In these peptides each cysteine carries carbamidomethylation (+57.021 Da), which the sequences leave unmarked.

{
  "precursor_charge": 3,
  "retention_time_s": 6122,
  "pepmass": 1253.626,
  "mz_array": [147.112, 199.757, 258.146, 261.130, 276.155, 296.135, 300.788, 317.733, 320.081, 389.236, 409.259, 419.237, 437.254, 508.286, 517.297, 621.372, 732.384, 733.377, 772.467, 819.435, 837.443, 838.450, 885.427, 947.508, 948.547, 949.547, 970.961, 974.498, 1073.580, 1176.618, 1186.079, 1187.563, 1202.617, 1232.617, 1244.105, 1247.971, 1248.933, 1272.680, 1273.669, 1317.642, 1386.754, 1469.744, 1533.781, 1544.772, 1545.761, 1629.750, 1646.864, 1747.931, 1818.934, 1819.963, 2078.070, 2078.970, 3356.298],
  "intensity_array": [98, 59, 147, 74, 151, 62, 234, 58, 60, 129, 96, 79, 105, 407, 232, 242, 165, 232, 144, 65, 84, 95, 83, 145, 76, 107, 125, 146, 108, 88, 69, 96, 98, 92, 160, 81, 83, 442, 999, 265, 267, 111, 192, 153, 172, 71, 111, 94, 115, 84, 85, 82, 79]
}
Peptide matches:
1. VISHAISEHVEDAGVHSGDATLM(ox)LPTQTISQ(deam)GAIEK (90%)
Modified residues: oxidation on M23 and deamidation on Q31
Molecular formula: C160H260N44O58S
Calculated monoisotopic mass: 3757.8469 Da
Bonds covered: 24 of 35
From protein: Carbamoyl-phosphate synthase [ammonia], mitochondrial (Cps1, P07756)
Position in protein: 1187-1222
Observed mass: 3757.856 Da
Residues whose order the peaks leave open: V1-H4, S7-E8, G14-V15, S17-D19, T26-Q27, T28-I29, S30-Q31, G32-A33
Explained peaks: 147.112 y1, 258.146 y2-H2O, 276.155 y2, 296.135 int(SHA), 389.236 y3, 409.259 a4, 419.237 b4-H2O, 437.254 b4, 508.286 b5, 517.297 y5, 621.372 b6, 733.377 y7, 819.435 b8-H2O, 837.443 b8, 947.508 y9, 970.961 b19²⁺, 974.498 b9, 1073.580 b10, 1176.618 y11, 1186.079 y23²⁺, 1202.617 b11, 1247.971 prec-NH3³⁺, 1273.669 y12, 1317.642 b12, 1386.754 y13, 1533.781 y14, 1544.772 b15, 1646.864 y15, 1747.931 y16, 1818.934 y17, 2078.070 y20

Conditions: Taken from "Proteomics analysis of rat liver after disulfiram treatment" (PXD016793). Organism of origin: Rattus norvegicus. Sample details: strain: Sprague-Dawley; material: liver; treatment: none (standard diet alone); dose: 0 mg/kg body weight; medium: standard diet; time: 12 weeks. Cleaved with trypsin. Fragmentation by HCD; spectra measured on Q Exactive.